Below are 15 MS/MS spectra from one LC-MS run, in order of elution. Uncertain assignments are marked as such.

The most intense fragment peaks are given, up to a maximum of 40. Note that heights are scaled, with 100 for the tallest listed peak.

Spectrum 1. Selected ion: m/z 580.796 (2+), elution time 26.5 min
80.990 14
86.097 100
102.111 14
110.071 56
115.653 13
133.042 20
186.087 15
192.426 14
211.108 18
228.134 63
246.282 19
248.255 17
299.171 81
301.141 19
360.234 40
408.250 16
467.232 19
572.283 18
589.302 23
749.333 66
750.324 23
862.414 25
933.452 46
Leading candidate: INAIC[+57.0215]NN[+0.9840]GRK
Probability: 0.99
Annotated peaks:
80.990 14 unknown
86.097 100 immonium L/I
102.111 14 unknown
110.071 56 unknown
115.653 13 unknown
133.042 20 immonium C(cam)
186.087 15 internal NA
192.426 14 unknown
211.108 18 b2-NH3
228.134 63 b2
246.282 19 unknown
248.255 17 unknown
299.171 81 b3
301.141 19 unknown
360.234 40 y3
408.250 16 unknown
467.232 19 y8 2+
572.283 18 b5
589.302 23 y5
749.333 66 y6
750.324 23 unknown
862.414 25 y7
933.452 46 y8

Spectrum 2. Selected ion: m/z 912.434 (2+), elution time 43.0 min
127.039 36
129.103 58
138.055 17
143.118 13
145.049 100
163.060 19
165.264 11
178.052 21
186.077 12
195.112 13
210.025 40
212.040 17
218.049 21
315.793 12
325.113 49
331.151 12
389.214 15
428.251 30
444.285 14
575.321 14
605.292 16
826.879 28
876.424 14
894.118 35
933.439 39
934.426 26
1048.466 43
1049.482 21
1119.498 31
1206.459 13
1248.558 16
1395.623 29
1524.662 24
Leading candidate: AVKEFEAN[+0.9840]GGSSAANGGGAK as its M+1 isotope
Probability: 0.75
Other contenders: AVKEFEANGGSSAAN[+0.9840]GGGAK as its M+1 isotope (confidence 0.15)
Taxon: Drosophila melanogaster
Annotated peaks, taking the likeliest candidate:
127.039 36 unknown
129.103 58 y1-H2O
138.055 17 unknown
143.118 13 a2
145.049 100 unknown
163.060 19 unknown
165.264 11 unknown
178.052 21 unknown
186.077 12 unknown
195.112 13 unknown
210.025 40 unknown
212.040 17 unknown
218.049 21 unknown
315.793 12 unknown
325.113 49 unknown
331.151 12 unknown
389.214 15 y5
428.251 30 b4
444.285 14 unknown
575.321 14 b5
605.292 16 unknown
826.879 28 y18 2+
876.424 14 y11
894.118 35 unknown
933.439 39 y12
934.426 26 unknown
1048.466 43 y13
1049.482 21 unknown
1119.498 31 y14
1206.459 13 unknown
1248.558 16 y15
1395.623 29 y16
1524.662 24 y17

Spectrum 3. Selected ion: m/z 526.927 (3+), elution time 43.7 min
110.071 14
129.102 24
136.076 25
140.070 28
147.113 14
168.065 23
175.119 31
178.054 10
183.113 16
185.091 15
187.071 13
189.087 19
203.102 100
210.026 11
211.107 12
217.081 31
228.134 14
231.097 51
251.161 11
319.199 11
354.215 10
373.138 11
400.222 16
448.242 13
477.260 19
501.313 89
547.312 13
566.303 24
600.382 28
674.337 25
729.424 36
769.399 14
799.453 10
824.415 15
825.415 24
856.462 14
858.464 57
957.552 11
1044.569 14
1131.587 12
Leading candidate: TESESSVEEVPTKR as its M+1 isotope
Probability: 0.99
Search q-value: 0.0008
Annotated peaks:
110.071 14 unknown
129.102 24 unknown
136.076 25 unknown
140.070 28 unknown
147.113 14 unknown
168.065 23 unknown
175.119 31 y1
178.054 10 unknown
183.113 16 unknown
185.091 15 unknown
187.071 13 unknown
189.087 19 internal ES-CO
203.102 100 a2
210.026 11 unknown
211.107 12 unknown
217.081 31 internal ES
228.134 14 unknown
231.097 51 b2
251.161 11 y4 2+
319.199 11 unknown
354.215 10 unknown
373.138 11 unknown
400.222 16 unknown
448.242 13 unknown
477.260 19 unknown
501.313 89 y4
547.312 13 unknown
566.303 24 y10 2+
600.382 28 y5
674.337 25 y12 2+
729.424 36 y6
769.399 14 unknown
799.453 10 unknown
824.415 15 unknown
825.415 24 unknown
856.462 14 unknown
858.464 57 y7
957.552 11 unknown
1044.569 14 y9
1131.587 12 y10

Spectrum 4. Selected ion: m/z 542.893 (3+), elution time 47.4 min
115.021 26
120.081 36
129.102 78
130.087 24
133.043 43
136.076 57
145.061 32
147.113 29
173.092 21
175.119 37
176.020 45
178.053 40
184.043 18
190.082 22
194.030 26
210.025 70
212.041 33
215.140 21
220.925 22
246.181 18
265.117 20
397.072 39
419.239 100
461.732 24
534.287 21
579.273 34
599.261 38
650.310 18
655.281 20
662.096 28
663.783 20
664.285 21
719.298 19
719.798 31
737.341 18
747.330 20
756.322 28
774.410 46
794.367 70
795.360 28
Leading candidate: N[+0.9840]GQEC[+57.0215]DKGSAC[+57.0215]PFR
Probability: 0.98
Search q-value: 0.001; Taxon: Drosophila melanogaster
Annotated peaks:
115.021 26 unknown
120.081 36 immonium F
129.102 78 unknown
130.087 24 unknown
133.043 43 immonium C(cam)
136.076 57 unknown
145.061 32 a2
147.113 29 unknown
173.092 21 unknown
175.119 37 y1
176.020 45 unknown
178.053 40 unknown
184.043 18 unknown
190.082 22 unknown
194.030 26 unknown
210.025 70 unknown
212.041 33 unknown
215.140 21 unknown
220.925 22 unknown
246.181 18 unknown
265.117 20 unknown
397.072 39 unknown
419.239 100 y3
461.732 24 y8 2+
534.287 21 unknown
579.273 34 y4
599.261 38 y10 2+
650.310 18 y5
655.281 20 unknown
662.096 28 unknown
663.783 20 y11 2+
664.285 21 y11 2+ isotope
719.298 19 y12-NH3 2+
719.798 31 y12-NH3 2+ isotope
737.341 18 y6
747.330 20 unknown
756.322 28 y13 2+
774.410 46 unknown
794.367 70 y7
795.360 28 unknown

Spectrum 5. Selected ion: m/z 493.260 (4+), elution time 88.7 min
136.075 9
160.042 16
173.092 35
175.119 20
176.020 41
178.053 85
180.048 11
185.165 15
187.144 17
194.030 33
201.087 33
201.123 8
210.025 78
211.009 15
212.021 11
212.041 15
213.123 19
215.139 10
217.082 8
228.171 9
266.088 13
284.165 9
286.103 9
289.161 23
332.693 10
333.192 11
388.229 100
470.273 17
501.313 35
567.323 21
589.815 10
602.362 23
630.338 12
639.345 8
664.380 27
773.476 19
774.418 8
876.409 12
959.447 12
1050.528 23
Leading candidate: EGKIEAISESVC[+57.0215]PPPTPR as its M+3 isotope
Probability: 0.60
Annotated peaks:
136.075 9 unknown
160.042 16 unknown
173.092 35 unknown
175.119 20 y1
176.020 41 unknown
178.053 85 unknown
180.048 11 unknown
185.165 15 unknown
187.144 17 unknown
194.030 33 unknown
201.087 33 unknown
201.123 8 unknown
210.025 78 unknown
211.009 15 unknown
212.021 11 unknown
212.041 15 unknown
213.123 19 unknown
215.139 10 unknown
217.082 8 unknown
228.171 9 unknown
266.088 13 unknown
284.165 9 y5 2+
286.103 9 unknown
289.161 23 unknown
332.693 10 y6 2+
333.192 11 y6 2+ isotope
388.229 100 unknown
470.273 17 y4
501.313 35 unknown
567.323 21 y5
589.815 10 unknown
602.362 23 unknown
630.338 12 unknown
639.345 8 unknown
664.380 27 y6
773.476 19 unknown
774.418 8 unknown
876.409 12 unknown
959.447 12 unknown
1050.528 23 unknown

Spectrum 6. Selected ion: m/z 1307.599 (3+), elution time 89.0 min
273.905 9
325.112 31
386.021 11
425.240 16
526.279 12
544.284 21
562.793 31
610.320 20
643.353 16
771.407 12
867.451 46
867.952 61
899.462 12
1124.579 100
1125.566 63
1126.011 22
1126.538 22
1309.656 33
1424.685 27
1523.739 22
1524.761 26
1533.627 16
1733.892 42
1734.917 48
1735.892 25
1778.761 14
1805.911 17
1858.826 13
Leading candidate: DGEVEGEDAESSAQQQQQQAAPIVDGQPQQQVQSGPR as its M+1 isotope
Probability: 0.20
Other contenders: DGEVEGEDAESSAQQQQQQ[+0.9840]AAPIVDGQPQQQVQSGPR (confidence 0.10); DGEVEGEDAESSAQQQQQ[+0.9840]QAAPIVDGQPQQQVQSGPR (confidence 0.10); DGEVEGEDAESSAQQQ[+0.9840]QQQAAPIVDGQPQQQVQSGPR (confidence 0.10)
A deamidated peptide is hard to tell from a heavier isotope of the unmodified one.
Annotated peaks, taking the likeliest candidate:
273.905 9 unknown
325.112 31 unknown
386.021 11 unknown
425.240 16 internal PIVD
526.279 12 y5-H2O
544.284 21 y5
562.793 31 y10 2+
610.320 20 internal PIVDGQ
643.353 16 y6
771.407 12 y7
867.451 46 y16 2+
867.952 61 y16 2+ isotope
899.462 12 y8
1124.579 100 y10
1125.566 63 unknown
1126.011 22 unknown
1126.538 22 unknown
1309.656 33 y12
1424.685 27 y13
1523.739 22 y14
1524.761 26 unknown
1533.627 16 unknown
1733.892 42 y16
1734.917 48 unknown
1735.892 25 unknown
1778.761 14 unknown
1805.911 17 unknown
1858.826 13 unknown

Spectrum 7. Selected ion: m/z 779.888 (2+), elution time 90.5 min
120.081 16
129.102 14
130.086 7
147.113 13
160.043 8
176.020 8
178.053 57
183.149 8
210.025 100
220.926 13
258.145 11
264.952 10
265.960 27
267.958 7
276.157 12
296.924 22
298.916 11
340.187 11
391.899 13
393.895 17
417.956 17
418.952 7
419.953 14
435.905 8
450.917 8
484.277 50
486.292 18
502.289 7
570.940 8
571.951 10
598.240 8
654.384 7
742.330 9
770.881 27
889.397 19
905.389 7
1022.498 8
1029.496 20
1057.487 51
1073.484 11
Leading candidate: Q[+0.9840]FFLTEDDSKISK
Probability: 0.30
Other contenders: RFLEC[+57.0215]INGGHVEK (confidence 0.15); QFFLTEDDSKISK as its M+1 isotope (confidence 0.15)
Annotated peaks, taking the likeliest candidate:
120.081 16 immonium F
129.102 14 y1-H2O
130.086 7 y1-NH3
147.113 13 y1
160.043 8 unknown
176.020 8 unknown
178.053 57 unknown
183.149 8 unknown
210.025 100 unknown
220.926 13 unknown
258.145 11 unknown
264.952 10 unknown
265.960 27 unknown
267.958 7 unknown
276.157 12 unknown
296.924 22 unknown
298.916 11 unknown
340.187 11 unknown
391.899 13 unknown
393.895 17 unknown
417.956 17 unknown
418.952 7 unknown
419.953 14 unknown
435.905 8 unknown
450.917 8 unknown
484.277 50 unknown
486.292 18 unknown
502.289 7 unknown
570.940 8 unknown
571.951 10 unknown
598.240 8 unknown
654.384 7 unknown
742.330 9 unknown
770.881 27 prec-H2O 2+
889.397 19 unknown
905.389 7 unknown
1022.498 8 y9
1029.496 20 unknown
1057.487 51 unknown
1073.484 11 unknown

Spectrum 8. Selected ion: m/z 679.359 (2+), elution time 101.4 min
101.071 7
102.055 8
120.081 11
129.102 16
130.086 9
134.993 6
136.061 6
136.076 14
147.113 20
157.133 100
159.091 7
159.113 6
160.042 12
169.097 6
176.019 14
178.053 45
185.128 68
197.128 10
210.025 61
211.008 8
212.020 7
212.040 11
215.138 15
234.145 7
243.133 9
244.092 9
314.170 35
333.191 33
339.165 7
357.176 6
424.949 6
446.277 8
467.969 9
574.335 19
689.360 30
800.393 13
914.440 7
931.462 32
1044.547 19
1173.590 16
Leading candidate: AIELNQN[+0.9840]GAIWK
Probability: 0.99
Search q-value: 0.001
Annotated peaks:
101.071 7 immonium Q
102.055 8 immonium E
120.081 11 unknown
129.102 16 y1-H2O
130.086 9 y1-NH3
134.993 6 unknown
136.061 6 unknown
136.076 14 unknown
147.113 20 y1
157.133 100 a2
159.091 7 immonium W
159.113 6 unknown
160.042 12 unknown
169.097 6 unknown
176.019 14 unknown
178.053 45 unknown
185.128 68 b2
197.128 10 unknown
210.025 61 unknown
211.008 8 unknown
212.020 7 unknown
212.040 11 unknown
215.138 15 internal IE-CO
234.145 7 unknown
243.133 9 internal IE
244.092 9 internal QN[+0.9840]
314.170 35 b3
333.191 33 y2
339.165 7 internal ELN-H2O
357.176 6 internal ELN
424.949 6 unknown
446.277 8 y3
467.969 9 unknown
574.335 19 y5
689.360 30 y6
800.393 13 y7-NH3
914.440 7 y8-NH3
931.462 32 y8
1044.547 19 y9
1173.590 16 y10

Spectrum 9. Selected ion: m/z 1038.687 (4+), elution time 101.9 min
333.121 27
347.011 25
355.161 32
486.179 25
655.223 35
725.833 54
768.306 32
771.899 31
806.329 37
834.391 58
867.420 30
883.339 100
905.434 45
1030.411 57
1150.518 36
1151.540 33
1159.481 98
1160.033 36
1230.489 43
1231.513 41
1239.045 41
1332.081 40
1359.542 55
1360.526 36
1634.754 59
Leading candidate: THDDDALDFEAEEGEC[+57.0215]PEQAKEPSPMESTANETNQTK as its M+1 isotope
Probability: 0.90
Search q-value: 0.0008
Annotated peaks:
333.121 27 unknown
347.011 25 unknown
355.161 32 internal PEQ
486.179 25 unknown
655.223 35 b6
725.833 54 y13 2+
768.306 32 b7
771.899 31 unknown
806.329 37 unknown
834.391 58 y7
867.420 30 unknown
883.339 100 b8
905.434 45 y8
1030.411 57 b9
1150.518 36 y21-NH3 2+
1151.540 33 unknown
1159.481 98 unknown
1160.033 36 unknown
1230.489 43 b11
1231.513 41 unknown
1239.045 41 y22 2+
1332.081 40 y24 2+
1359.542 55 b12
1360.526 36 unknown
1634.754 59 y15

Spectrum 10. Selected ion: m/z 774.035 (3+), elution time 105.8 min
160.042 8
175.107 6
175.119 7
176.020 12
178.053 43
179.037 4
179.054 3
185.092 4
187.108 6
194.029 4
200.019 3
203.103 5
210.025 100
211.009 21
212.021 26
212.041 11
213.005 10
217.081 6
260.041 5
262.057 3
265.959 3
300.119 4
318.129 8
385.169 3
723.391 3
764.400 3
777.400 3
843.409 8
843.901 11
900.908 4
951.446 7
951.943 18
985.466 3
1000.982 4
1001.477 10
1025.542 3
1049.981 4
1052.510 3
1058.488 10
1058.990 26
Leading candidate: TTDVTDTRGNEFEEFC[+57.0215]LKR as its M+2 isotope
Probability: 0.90
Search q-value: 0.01; Taxon: Drosophila melanogaster
Annotated peaks:
160.042 8 unknown
175.107 6 a2
175.119 7 y1
176.020 12 unknown
178.053 43 unknown
179.037 4 unknown
179.054 3 unknown
185.092 4 b2-H2O
187.108 6 unknown
194.029 4 unknown
200.019 3 unknown
203.103 5 b2
210.025 100 unknown
211.009 21 unknown
212.021 26 unknown
212.041 11 unknown
213.005 10 unknown
217.081 6 unknown
260.041 5 unknown
262.057 3 unknown
265.959 3 unknown
300.119 4 b3-H2O
318.129 8 b3
385.169 3 unknown
723.391 3 y5
764.400 3 unknown
777.400 3 unknown
843.409 8 y13 2+
843.901 11 unknown
900.908 4 y14 2+
951.446 7 y15 2+
951.943 18 y15 2+ isotope
985.466 3 unknown
1000.982 4 y16 2+
1001.477 10 y16 2+ isotope
1025.542 3 unknown
1049.981 4 y17-NH3 2+
1052.510 3 unknown
1058.488 10 y17 2+
1058.990 26 y17 2+ isotope

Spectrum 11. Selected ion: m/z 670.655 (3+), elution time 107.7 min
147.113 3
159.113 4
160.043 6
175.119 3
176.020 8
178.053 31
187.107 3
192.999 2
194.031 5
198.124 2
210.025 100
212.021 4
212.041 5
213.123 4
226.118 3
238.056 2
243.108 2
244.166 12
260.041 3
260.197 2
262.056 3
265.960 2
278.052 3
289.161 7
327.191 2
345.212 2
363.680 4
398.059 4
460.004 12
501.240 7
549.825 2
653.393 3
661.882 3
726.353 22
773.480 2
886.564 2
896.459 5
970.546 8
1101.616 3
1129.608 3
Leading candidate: NQGDWSPTGGIGLPQPDNR as its M+1 isotope
Probability: 0.90
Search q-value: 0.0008; Taxon: Drosophila melanogaster
Annotated peaks:
147.113 3 unknown
159.113 4 unknown
160.043 6 unknown
175.119 3 y1
176.020 8 unknown
178.053 31 unknown
187.107 3 unknown
192.999 2 unknown
194.031 5 unknown
198.124 2 unknown
210.025 100 unknown
212.021 4 unknown
212.041 5 unknown
213.123 4 unknown
226.118 3 unknown
238.056 2 unknown
243.108 2 b2
244.166 12 unknown
260.041 3 unknown
260.197 2 unknown
262.056 3 unknown
265.960 2 unknown
278.052 3 unknown
289.161 7 y2
327.191 2 unknown
345.212 2 unknown
363.680 4 y6 2+
398.059 4 unknown
460.004 12 unknown
501.240 7 y4
549.825 2 unknown
653.393 3 unknown
661.882 3 unknown
726.353 22 y6
773.480 2 unknown
886.564 2 unknown
896.459 5 y8
970.546 8 unknown
1101.616 3 unknown
1129.608 3 unknown

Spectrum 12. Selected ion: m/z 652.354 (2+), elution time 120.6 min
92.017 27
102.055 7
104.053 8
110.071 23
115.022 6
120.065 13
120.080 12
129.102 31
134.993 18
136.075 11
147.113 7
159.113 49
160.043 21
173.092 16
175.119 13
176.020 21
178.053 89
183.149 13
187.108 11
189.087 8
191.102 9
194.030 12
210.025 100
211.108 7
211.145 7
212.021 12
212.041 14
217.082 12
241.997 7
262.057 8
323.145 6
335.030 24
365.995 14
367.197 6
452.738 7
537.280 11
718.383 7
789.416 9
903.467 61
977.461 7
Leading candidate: IN[-17.0265]GVTIHANPLAT
Probability: 0.70
Annotated peaks:
92.017 27 unknown
102.055 7 y1-H2O
104.053 8 unknown
110.071 23 immonium H
115.022 6 unknown
120.065 13 y1
120.080 12 unknown
129.102 31 unknown
134.993 18 unknown
136.075 11 unknown
147.113 7 unknown
159.113 49 unknown
160.043 21 unknown
173.092 16 y2-H2O
175.119 13 unknown
176.020 21 unknown
178.053 89 unknown
183.149 13 unknown
187.108 11 unknown
189.087 8 unknown
191.102 9 y2
194.030 12 unknown
210.025 100 unknown
211.108 7 b2
211.145 7 unknown
212.021 12 unknown
212.041 14 unknown
217.082 12 unknown
241.997 7 unknown
262.057 8 unknown
323.145 6 internal HAN
335.030 24 unknown
365.995 14 unknown
367.197 6 b4
452.738 7 unknown
537.280 11 unknown
718.383 7 b7
789.416 9 unknown
903.467 61 b9
977.461 7 unknown

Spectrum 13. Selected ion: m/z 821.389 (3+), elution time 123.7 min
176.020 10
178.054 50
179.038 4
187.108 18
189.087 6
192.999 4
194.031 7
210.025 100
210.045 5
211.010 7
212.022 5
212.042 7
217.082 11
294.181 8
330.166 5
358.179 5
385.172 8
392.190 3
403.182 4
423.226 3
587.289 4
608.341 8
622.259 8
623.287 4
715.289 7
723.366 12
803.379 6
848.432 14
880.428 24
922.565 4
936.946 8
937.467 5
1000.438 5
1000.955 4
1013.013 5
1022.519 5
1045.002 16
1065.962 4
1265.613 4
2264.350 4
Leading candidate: RPREEDC[+57.0215]NADADLTIDQMLAK as its M+1 isotope
Probability: 0.80
Annotated peaks:
176.020 10 unknown
178.054 50 unknown
179.038 4 unknown
187.108 18 unknown
189.087 6 unknown
192.999 4 unknown
194.031 7 unknown
210.025 100 unknown
210.045 5 unknown
211.010 7 unknown
212.022 5 unknown
212.042 7 unknown
217.082 11 unknown
294.181 8 unknown
330.166 5 unknown
358.179 5 unknown
385.172 8 unknown
392.190 3 b6 2+
403.182 4 unknown
423.226 3 unknown
587.289 4 unknown
608.341 8 unknown
622.259 8 b10 2+
623.287 4 unknown
715.289 7 b12 2+
723.366 12 unknown
803.379 6 unknown
848.432 14 unknown
880.428 24 unknown
922.565 4 unknown
936.946 8 unknown
937.467 5 unknown
1000.438 5 b17 2+
1000.955 4 unknown
1013.013 5 unknown
1022.519 5 unknown
1045.002 16 unknown
1065.962 4 b18 2+
1265.613 4 unknown
2264.350 4 unknown

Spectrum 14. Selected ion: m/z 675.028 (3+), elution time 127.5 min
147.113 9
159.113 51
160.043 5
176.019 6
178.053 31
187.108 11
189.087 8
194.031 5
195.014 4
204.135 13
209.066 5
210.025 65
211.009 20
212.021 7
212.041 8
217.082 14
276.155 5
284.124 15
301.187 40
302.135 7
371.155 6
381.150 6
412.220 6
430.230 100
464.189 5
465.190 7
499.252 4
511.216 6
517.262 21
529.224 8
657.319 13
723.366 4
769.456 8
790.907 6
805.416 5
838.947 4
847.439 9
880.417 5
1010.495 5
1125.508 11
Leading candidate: SVDIREFYDKGGQILPGK as its M+1 isotope
Probability: 0.99
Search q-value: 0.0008; Taxon: Drosophila melanogaster
Annotated peaks:
147.113 9 y1
159.113 51 a2
160.043 5 unknown
176.019 6 unknown
178.053 31 unknown
187.108 11 b2
189.087 8 unknown
194.031 5 unknown
195.014 4 unknown
204.135 13 y2
209.066 5 unknown
210.025 65 unknown
211.009 20 unknown
212.021 7 unknown
212.041 8 unknown
217.082 14 unknown
276.155 5 unknown
284.124 15 b3-H2O
301.187 40 y3
302.135 7 b3
371.155 6 unknown
381.150 6 unknown
412.220 6 unknown
430.230 100 unknown
464.189 5 unknown
465.190 7 unknown
499.252 4 unknown
511.216 6 unknown
517.262 21 unknown
529.224 8 unknown
657.319 13 unknown
723.366 4 unknown
769.456 8 y8
790.907 6 unknown
805.416 5 unknown
838.947 4 unknown
847.439 9 b7
880.417 5 unknown
1010.495 5 b8
1125.508 11 b9

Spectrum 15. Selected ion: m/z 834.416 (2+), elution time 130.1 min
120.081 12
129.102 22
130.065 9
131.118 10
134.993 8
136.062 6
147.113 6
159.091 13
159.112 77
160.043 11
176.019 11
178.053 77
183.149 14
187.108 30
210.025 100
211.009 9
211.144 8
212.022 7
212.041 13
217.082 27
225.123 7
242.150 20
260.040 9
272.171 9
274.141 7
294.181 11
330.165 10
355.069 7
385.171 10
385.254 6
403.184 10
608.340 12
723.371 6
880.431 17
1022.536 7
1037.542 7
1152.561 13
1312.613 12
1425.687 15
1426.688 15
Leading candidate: IQLC[+57.0215]DNDIYFLPR as its M+1 isotope
Probability: 0.90
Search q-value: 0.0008; Taxon: Drosophila melanogaster
Annotated peaks:
120.081 12 immonium F
129.102 22 unknown
130.065 9 unknown
131.118 10 unknown
134.993 8 unknown
136.062 6 unknown
147.113 6 unknown
159.091 13 unknown
159.112 77 unknown
160.043 11 unknown
176.019 11 unknown
178.053 77 unknown
183.149 14 unknown
187.108 30 unknown
210.025 100 unknown
211.009 9 unknown
211.144 8 unknown
212.022 7 unknown
212.041 13 unknown
217.082 27 unknown
225.123 7 b2-NH3
242.150 20 b2
260.040 9 unknown
272.171 9 y2
274.141 7 unknown
294.181 11 unknown
330.165 10 unknown
355.069 7 unknown
385.171 10 unknown
385.254 6 y3
403.184 10 unknown
608.340 12 unknown
723.371 6 unknown
880.431 17 unknown
1022.536 7 unknown
1037.542 7 y8
1152.561 13 y9
1312.613 12 y10
1425.687 15 y11
1426.688 15 y11 isotope

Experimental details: The sample comes from Drosophila melanogaster. The sample: material: whole adult flies; extract: anti-GFP immunoprecipitate. Enzyme used for proteolysis: trypsin. The measurements were made on Q Exactive.